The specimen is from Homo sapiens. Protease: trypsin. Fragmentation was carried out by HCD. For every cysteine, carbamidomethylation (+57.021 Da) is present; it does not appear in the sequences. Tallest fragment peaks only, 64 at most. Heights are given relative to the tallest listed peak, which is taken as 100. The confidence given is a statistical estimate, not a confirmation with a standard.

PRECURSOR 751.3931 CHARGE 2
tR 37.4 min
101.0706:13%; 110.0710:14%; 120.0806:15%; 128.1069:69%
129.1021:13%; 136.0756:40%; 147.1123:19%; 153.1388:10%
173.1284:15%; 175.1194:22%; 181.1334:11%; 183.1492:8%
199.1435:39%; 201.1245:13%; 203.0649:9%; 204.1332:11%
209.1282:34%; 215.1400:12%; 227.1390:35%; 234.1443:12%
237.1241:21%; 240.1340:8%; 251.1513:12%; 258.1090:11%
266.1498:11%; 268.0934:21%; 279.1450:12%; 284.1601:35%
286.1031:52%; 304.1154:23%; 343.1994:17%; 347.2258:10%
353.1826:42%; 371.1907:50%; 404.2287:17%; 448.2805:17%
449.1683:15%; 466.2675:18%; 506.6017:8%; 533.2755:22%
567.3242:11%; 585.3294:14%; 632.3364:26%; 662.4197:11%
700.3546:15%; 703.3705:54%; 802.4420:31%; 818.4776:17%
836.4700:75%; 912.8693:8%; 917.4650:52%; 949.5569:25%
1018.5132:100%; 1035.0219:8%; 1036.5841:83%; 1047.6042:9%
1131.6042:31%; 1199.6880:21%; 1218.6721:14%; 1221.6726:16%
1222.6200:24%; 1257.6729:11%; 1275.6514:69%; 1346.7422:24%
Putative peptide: [Acetyl]-LAGSLTDVAVETQR
Reliability: confident, 99%
Bond coverage: 11 of 13 | Taxon: Homo sapiens | Observed mass: 1500.772 Da | Stretches of unproven order: L1-A2, T12-Q13
Ions assigned:
m/z 1018.5132: y9
m/z 128.1069: a1
m/z 1275.6514: y12
m/z 703.3705: y6
m/z 917.4650: y8
m/z 371.1907: b4
m/z 353.1826: b4-18
m/z 199.1435: a2
m/z 227.1390: b2
m/z 284.1601: b3
m/z 209.1282: b2-18
m/z 1131.6042: y10
m/z 802.4420: y7
m/z 632.3364: y5
m/z 533.2755: y4
m/z 175.1194: y1
m/z 466.2675: b5-18
m/z 343.1994: a4
m/z 404.2287: y3
m/z 173.1284: internal SL-28
m/z 700.3546: b7
m/z 585.3294: b6
m/z 201.1245: internal SL
m/z 101.0706: Q immonium
m/z 215.1400: internal LT
m/z 266.1498: b3-18
m/z 567.3242: b6-18